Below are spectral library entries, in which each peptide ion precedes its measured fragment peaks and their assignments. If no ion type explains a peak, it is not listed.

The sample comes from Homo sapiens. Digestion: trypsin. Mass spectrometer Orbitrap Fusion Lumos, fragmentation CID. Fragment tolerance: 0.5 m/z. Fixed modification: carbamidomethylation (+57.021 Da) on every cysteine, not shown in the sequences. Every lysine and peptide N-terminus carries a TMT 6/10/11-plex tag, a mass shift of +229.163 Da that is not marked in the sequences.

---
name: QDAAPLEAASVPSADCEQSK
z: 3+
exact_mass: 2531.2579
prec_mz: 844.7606
m_z: [376.42, 463.44, 478.04, 513.58, 549.13, 583.67, 591.48, 592.62, 615.45, 616.49, 626.14, 633.22, 642.18, 675.70, 825.59, 954.65, 955.65, 995.56, 996.59, 1165.75, 1166.74, 1232.69, 1233.71, 1250.75, 1251.69, 1264.80, 1265.78, 1282.77]
abundance: [4, 5, 21, 32, 22, 71, 3, 9, 23, 8, 67, 100, 7, 4, 4, 6, 4, 7, 4, 7, 7, 3, 4, 72, 68, 3, 4, 20]
label: ["y1", "y2", "b7++", "b8++", "b9++", "b10-H2O++", "y3", "b10++", "b4", "b4 iso1", "y9++", "b11-H2O++", "b11++", "y10++", "b6", "b7", "b7 iso1", "y6", "y6 iso1", "b10-H2O", "b10-NH3", "y9-H2O", "y9-NH3", "y9", "y9 iso1", "b11-H2O", "b11-NH3", "b11"]
Probability: 99%